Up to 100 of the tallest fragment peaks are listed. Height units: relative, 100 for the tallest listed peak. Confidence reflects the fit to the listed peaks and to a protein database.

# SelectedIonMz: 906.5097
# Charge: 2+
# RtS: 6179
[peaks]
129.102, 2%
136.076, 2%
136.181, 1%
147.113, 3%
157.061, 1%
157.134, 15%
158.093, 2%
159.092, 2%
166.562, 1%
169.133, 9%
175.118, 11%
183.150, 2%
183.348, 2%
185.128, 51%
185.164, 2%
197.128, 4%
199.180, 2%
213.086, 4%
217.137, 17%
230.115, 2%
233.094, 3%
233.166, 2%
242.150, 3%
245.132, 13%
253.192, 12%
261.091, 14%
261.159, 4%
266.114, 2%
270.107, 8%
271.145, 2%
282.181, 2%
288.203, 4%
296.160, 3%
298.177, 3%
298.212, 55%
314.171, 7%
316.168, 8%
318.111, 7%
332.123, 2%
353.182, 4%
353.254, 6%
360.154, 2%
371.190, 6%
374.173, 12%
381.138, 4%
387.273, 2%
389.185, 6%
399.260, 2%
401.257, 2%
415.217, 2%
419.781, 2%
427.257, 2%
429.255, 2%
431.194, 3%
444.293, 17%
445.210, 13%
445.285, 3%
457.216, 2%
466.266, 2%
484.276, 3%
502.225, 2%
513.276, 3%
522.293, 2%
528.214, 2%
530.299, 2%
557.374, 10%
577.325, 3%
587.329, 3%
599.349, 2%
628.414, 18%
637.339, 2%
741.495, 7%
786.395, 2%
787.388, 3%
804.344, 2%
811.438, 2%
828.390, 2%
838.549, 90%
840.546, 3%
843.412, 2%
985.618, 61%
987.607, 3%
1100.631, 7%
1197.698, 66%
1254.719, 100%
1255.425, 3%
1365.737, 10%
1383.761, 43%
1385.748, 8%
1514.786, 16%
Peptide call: LALMEGPDFPIALGVIR (prob. 0.99)
PTMs: none
Monoisotopic mass: 1811.0015 Da
Error: +1.8 ppm
Cleavages seen: 15 of 16
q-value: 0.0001
Annotation: 157.134 [a2+], 158.093 [y1-NH3+], 175.118 [y1+], 185.128 [b2+], 213.086 [internal-PD], 217.137 [internal-LM-CO], 233.094 [internal-ME-CO], 242.150 [internal-ALG], 245.132 [internal-LM], 261.091 [internal-ME], 270.107 [internal-GPD], 282.181 [internal-PIA], 288.203 [y2+], 298.212 [b3+], 316.168 [internal-ALM], 318.111 [internal-MEG], 360.154 [internal-PDF], 374.173 [internal-LME], 387.273 [y3+], 401.257 [a4+], 419.781 [y8++], 429.255 [b4+], 431.194 [internal-LMEG], 444.293 [y4+], 445.210 [internal-ALME], 557.374 [y5+], 599.349 [y11++], 628.414 [y6+], 741.495 [y7+], 838.549 [y8+], 985.618 [y9+], 1100.631 [y10+], 1197.698 [y11+], 1254.719 [y12+], 1365.737 [y13-H2O+], 1383.761 [y13+], 1514.786 [y14+]

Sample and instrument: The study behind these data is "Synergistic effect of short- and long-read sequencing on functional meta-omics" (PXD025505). The study compares short-read, long-read and hybrid metagenomic assemblies for gene and protein prediction. For one human fecal sample from a healthy volunteer, metatranscriptomic and metaproteomic data were used to check the metagenome-based protein predictions. The single metaproteomic run is searched against the predicted protein databases. The sample: organism: human gut metagenome; material: feces; clinical group: healthy; extract: protein fraction from sequential DNA/RNA/protein extraction, in-gel tryptic digest. Enzyme: trypsin. The mass spectrometer used for acquisition was Q Exactive HF.